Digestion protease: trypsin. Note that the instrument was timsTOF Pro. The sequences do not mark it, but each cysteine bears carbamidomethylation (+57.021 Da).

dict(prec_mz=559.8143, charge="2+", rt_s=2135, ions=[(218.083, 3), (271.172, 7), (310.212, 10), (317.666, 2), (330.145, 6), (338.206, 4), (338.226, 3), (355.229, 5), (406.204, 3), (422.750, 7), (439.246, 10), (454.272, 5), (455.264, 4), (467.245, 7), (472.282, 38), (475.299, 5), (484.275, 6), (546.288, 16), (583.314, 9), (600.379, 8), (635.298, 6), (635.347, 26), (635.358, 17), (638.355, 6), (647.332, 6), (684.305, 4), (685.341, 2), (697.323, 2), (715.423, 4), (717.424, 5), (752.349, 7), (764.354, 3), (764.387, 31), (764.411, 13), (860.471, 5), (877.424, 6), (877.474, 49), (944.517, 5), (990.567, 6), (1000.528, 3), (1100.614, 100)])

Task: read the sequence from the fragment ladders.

Neutral precursor mass: 1117.614 Da, from m/z 559.8143 at charge 2+.

The y ions, taken from the C-terminus, build up from water plus a proton (19.018):
y? 472.282: +453.264 = a stretch that the mass alone does not identify
y? 635.347: +163.065 = Y
y? 764.387: +129.040 = E
y? 877.474: +113.087 = L/I
y? 990.567: +113.093 = L/I
Subtract the last y ion from the whole peptide (MH+): 128.05 = Q

Reading the b ions from the N-terminus, with a proton (1.007) as the start:
b? 355.229: +354.222 = a stretch that the mass alone does not identify
b? 484.275: +129.046 = E
b? 647.332: +163.057 = Y
b? 944.517: +297.185 = a stretch that the mass alone does not identify
Step from the final b ion to the whole peptide (MH+ - H2O): 156.09 = R

From these steps alone: QLLEY<gap 297.185>R. L stands for leucine or isoleucine, which have the same mass.

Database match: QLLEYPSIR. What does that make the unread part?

PSI accounts for the 297.185 gap (calc. 297.169).
Its calculated mass is 1117.613 Da, and the precursor gives 1117.614.

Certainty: high, 99%
Assignments:
y7 877.474
y4 472.282
y6 764.387
y5 635.347
y7²⁺ 439.246
b4-NH3 467.245
y2-NH3 271.172
y8 990.567
b4 484.275
b5 647.332
b3 355.229
b8 944.517
y4-H2O 454.272
y4-NH3 455.264
b3-NH3 338.206